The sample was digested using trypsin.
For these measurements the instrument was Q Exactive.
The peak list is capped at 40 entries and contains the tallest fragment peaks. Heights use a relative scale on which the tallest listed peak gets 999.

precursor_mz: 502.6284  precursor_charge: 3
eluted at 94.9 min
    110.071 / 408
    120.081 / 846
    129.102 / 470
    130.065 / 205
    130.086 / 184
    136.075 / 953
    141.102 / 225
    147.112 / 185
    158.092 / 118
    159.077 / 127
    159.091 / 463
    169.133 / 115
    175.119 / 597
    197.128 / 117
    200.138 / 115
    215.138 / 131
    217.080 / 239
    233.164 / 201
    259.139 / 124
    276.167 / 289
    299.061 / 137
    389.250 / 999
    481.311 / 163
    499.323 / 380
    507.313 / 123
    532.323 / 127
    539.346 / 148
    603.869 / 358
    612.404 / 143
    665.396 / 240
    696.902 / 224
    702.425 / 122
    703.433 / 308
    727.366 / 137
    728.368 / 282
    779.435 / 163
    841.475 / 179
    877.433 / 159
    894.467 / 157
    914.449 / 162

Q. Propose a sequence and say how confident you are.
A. KALSVLDNYLLTR, 99%

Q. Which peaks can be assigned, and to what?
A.
  136.075 immonium Y
  158.092 y1-NH3
  175.119 y1
  197.128 int LT-H2O
  200.138 b2
  215.138 int LT
  259.139 y2-NH3
  276.167 y2
  389.250 y3
  481.311 b5-H2O
  499.323 b5
  612.404 b6
  665.396 y5
  779.435 y6
  841.475 b8
  877.433 y7-NH3
  894.467 y7